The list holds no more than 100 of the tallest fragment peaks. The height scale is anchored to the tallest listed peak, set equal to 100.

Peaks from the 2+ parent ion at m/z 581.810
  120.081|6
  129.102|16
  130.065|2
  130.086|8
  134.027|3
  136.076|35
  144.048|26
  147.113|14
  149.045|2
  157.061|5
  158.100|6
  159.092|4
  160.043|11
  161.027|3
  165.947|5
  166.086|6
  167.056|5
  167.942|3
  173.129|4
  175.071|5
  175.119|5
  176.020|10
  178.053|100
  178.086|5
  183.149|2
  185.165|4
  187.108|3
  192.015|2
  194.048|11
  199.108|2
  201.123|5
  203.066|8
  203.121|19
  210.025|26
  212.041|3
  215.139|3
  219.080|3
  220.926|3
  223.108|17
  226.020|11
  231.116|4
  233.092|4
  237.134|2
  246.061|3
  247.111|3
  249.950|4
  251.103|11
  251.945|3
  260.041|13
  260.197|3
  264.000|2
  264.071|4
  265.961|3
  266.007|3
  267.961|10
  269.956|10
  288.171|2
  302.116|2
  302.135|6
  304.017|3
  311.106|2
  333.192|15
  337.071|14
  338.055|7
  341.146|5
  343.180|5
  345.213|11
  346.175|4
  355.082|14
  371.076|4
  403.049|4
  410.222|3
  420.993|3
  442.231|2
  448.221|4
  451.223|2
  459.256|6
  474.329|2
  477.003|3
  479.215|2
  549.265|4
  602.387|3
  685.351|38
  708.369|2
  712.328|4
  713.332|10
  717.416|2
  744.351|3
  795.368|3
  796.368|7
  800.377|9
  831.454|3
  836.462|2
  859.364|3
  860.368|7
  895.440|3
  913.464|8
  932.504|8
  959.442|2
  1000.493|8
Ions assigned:
147.113: y1
260.197: y2
474.329: y4
602.387: y6
717.416: y7
831.454: y8
932.504: y9
231.116: b2
129.102: y1-H2O
130.086: y1-NH3
203.121: a2
Top candidate: MVTNDGATILK 90%
Modifications: none; Elemental formula: C49H87N13O17S; Calculated mass: 1161.6064 Da; Share of listed intensity explained: 11%; Bond coverage: 7 of 10; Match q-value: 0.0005; Measured neutral mass: 1161.605 Da; Cleavage: one end was not made by the enzyme

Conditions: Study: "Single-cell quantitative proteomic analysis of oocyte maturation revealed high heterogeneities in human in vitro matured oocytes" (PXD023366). The sample is from Homo sapiens. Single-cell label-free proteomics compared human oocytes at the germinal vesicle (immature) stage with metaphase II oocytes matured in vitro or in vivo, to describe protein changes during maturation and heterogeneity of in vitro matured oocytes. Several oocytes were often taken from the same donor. Single oocytes lysed in RapiGest, reduced with DTT, alkylated with iodoacetamide, digested with trypsin, desalted on StageTips; label-free LC-MS/MS on a Q Exactive HF. Sample details: material: oocyte (single cell); time: germinal vesicle stage; treatment: none (immature). Proteins were digested with trypsin. How were the spectra acquired? On Q Exactive HF, using HCD.